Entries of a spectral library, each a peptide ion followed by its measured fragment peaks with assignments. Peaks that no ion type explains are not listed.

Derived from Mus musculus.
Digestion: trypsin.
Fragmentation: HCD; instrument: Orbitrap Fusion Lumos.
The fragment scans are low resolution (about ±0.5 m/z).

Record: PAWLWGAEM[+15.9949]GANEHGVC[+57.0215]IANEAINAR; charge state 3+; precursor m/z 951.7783
141.27; 22 = a2 | 159.27; 58 = imm W | 169.27; 44 = b2 |
175.36; 10 = y1 | 355.34; 100 = b3 | 356.42; 28 = b3 13C |
360.44; 9 = y3 | 440.47; 31 = a4 | 468.48; 42 = b4 |
544.30; 13 = y5 | 626.52; 14 = a5 | 654.60; 22 = b5 |
715.59; 6 = b13²⁺ | 1100.73; 18 = y21²⁺ | 1287.63; 6 = y12
Estimated confidence: very high